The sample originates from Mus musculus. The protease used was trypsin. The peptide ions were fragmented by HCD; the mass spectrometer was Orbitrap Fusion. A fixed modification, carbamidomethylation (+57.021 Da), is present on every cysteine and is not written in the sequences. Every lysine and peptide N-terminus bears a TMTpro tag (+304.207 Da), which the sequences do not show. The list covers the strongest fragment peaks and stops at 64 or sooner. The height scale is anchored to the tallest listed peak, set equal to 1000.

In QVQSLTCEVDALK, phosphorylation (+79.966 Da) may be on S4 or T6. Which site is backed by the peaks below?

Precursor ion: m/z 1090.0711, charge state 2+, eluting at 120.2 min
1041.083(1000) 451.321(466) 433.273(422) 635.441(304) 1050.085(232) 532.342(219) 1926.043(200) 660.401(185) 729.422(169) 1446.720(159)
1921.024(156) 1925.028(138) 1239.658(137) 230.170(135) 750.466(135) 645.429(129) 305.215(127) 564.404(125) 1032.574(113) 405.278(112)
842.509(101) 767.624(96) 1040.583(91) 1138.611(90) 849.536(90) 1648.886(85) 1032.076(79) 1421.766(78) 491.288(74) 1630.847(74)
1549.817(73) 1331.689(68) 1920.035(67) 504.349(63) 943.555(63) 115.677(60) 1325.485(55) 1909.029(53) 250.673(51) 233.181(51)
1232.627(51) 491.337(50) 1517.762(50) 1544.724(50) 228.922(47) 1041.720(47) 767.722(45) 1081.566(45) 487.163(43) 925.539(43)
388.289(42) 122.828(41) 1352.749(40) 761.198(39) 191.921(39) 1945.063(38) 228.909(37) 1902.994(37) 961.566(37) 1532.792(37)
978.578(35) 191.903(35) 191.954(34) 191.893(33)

Supporting ion data: y8 at 1239.658 and y9 at 1352.749. Fit: S4, not T6. The site of modification is S4; the peptide is QVQS[Phospho]LTCEVDALK.

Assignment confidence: almost certain, 99%
Assigned peaks:
305.215,cleaved tag
405.278,a1
433.273,b1
451.321,y1
504.349,a2
532.342,b2
564.404,y2
635.441,y3
660.401,b3
729.422,b4-H3PO4
750.466,y4
842.509,b5-H3PO4
849.536,y5
943.555,b6-H3PO4
978.578,y6
1041.083,parent-H3PO4^2
1081.566,parent-NH3^2
1138.611,y7
1232.627,b8-H3PO4
1239.658,y8
1331.689,b9-H3PO4
1352.749,y9
1421.766,y10-H3PO4
1446.720,b10-H3PO4
1517.762,b11-H3PO4
1549.817,y11-H3PO4
1630.847,b12-H3PO4
1648.886,y12-H3PO4